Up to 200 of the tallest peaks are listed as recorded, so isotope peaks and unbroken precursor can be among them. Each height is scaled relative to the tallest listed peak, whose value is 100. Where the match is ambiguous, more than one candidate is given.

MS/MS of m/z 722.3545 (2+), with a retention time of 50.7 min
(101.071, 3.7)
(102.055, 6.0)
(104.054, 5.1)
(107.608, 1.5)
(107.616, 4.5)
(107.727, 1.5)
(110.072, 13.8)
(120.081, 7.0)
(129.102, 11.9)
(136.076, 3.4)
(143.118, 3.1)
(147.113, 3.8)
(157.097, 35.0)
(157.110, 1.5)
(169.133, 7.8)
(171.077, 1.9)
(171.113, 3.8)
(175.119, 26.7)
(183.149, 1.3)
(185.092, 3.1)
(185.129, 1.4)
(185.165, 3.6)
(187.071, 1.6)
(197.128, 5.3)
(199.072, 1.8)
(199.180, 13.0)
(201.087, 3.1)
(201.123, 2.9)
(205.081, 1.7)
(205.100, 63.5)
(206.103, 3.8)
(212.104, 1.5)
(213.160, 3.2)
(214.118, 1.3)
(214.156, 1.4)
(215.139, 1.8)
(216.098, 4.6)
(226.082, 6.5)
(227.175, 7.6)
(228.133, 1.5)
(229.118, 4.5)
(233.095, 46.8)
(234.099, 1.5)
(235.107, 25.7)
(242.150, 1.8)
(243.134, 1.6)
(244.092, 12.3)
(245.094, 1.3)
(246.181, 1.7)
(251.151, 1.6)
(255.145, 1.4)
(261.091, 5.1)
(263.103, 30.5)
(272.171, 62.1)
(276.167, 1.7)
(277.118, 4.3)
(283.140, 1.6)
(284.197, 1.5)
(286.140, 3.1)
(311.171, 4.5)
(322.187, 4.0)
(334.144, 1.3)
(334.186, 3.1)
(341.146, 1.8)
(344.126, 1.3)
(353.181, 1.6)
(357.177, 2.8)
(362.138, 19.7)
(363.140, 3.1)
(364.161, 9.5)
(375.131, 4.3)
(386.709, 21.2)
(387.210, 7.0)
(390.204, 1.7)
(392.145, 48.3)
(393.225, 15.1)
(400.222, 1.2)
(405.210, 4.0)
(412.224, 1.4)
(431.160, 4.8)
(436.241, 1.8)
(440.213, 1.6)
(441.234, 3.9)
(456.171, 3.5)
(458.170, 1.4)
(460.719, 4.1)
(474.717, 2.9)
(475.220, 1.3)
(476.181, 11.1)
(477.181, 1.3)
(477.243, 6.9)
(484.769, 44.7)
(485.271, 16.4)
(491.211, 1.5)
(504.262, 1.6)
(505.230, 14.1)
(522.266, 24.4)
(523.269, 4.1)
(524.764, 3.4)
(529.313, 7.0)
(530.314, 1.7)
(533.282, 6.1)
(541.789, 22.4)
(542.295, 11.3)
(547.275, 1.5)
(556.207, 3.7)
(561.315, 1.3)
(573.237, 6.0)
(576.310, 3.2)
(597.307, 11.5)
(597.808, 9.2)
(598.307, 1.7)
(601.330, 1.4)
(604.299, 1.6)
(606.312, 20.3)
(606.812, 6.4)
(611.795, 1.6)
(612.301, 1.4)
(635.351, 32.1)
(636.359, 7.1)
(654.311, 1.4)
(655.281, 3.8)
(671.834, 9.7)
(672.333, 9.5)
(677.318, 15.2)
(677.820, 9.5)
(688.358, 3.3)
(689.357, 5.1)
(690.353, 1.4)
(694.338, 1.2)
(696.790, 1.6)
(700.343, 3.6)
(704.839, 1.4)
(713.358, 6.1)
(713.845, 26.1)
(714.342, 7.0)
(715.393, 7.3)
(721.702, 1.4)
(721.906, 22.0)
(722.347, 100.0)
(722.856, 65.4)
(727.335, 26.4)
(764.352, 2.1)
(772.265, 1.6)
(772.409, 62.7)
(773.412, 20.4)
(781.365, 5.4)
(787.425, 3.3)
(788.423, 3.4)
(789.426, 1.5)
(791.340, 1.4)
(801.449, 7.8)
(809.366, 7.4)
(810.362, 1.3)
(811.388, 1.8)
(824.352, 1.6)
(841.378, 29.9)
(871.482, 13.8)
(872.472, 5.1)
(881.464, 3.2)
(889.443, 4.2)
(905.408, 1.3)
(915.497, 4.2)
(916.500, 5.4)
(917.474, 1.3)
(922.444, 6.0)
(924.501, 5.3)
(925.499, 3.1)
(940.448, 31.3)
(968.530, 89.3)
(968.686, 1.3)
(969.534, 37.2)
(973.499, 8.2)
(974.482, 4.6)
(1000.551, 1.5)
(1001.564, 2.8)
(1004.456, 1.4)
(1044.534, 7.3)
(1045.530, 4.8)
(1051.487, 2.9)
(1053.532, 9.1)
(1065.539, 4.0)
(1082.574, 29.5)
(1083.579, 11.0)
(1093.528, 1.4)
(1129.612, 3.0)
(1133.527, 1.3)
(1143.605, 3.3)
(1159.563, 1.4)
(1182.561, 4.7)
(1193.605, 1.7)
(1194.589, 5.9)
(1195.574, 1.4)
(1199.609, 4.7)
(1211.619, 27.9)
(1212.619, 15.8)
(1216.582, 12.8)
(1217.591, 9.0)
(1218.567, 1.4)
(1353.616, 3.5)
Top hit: TMENPVHIEAFR
Estimated probability: 99%
PTMs: none | Calculated mass: 1442.6976 Da | Precursor error: -2.2 ppm | Explained intensity: 52% | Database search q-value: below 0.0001 | From protein: TRAP dicarboxylate transporter, DctP subunit (Pden_4715, A1BB82) | Protein positions: 165-176 | Precursor neutral mass: 1442.694 Da | Order not fixed by the main ion series: none
Fragment assignments: 102.055 is immonium E, 104.054 is immonium M, 110.072 is immonium H, 120.081 is immonium F, 157.110 is y1-H2O, 169.133 is PV-CO internal, 175.119 is y1, 197.128 is PV internal, 201.087 is EA internal, 205.100 is a2, 206.103 is a2 13C, 212.104 is NP internal, 215.139 is IE-CO internal, 216.098 is EN-CO internal, 226.082 is EN-H2O internal, 233.095 is b2, 234.099 is b2 13C, 243.134 is IE internal, 244.092 is EN internal, 245.094 is EN internal 13C, 251.151 is HI internal, 261.091 is ME internal, 311.171 is NPV internal, 322.187 is y2, 334.144 is a3, 334.186 is PVH internal, 341.146 is ENP internal, 344.126 is b3-H2O, 362.138 is b3, 363.140 is b3 13C, 375.131 is MEN internal, 386.709 is y6++, 387.210 is y6++ 13C, 393.225 is y3, 436.241 is y7++, 440.213 is ENPV internal, 458.170 is b4-H2O, 476.181 is b4, 477.181 is b4 13C, 484.769 is y8++, 485.271 is y8++ 13C, 522.266 is y4, 523.269 is y4 13C, 533.282 is y9-NH3++, 541.789 is y9++, 542.295 is y9++ 13C, 556.207 is b5-NH3, 573.237 is b5, 576.310 is PVHIE internal, 597.307 is y10-H2O++, 597.808 is y10-H2O++ 13C, 598.307 is y10-H2O++ 13C2, 606.312 is y10++, 606.812 is y10++ 13C, 635.351 is y5, 636.359 is y5 13C, 655.281 is b6-NH3, 671.834 is y11++, 672.333 is y11++ 13C, 713.845 is prec-NH3++, 714.342 is prec-NH3++ 13C, 772.409 is y6, 773.412 is y6 13C, 781.365 is a7, 809.366 is b7, 810.362 is b7 13C, 871.482 is y7, 922.444 is b8, 968.530 is y8, 969.534 is y8 13C, 1051.487 is b9, 1065.539 is y9-NH3, 1082.574 is y9, 1083.579 is y9 13C, 1193.605 is y10-H2O, 1194.589 is y10-NH3, 1211.619 is y10, 1212.619 is y10 13C
Probable co-eluting peptide: LLGDAGDSPLVETR, charge 2, m/z 721.88; its peaks: 227.175 is b2, 276.167 is y2, 284.197 is b3, 405.210 is y3, 801.449 is y7, 973.499 is y9, 1044.534 is y10, 1159.563 is y11, 1216.582 is y12

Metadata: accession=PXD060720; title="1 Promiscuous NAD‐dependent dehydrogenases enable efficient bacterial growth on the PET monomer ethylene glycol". Sampled organism(s): Paracoccus denitrificans SD1. Sample conditions: material: cells. Proteins were subjected to digestion with trypsin. The mass spectrometer used was Orbitrap Exploris 480, with HCD as the fragmentation method.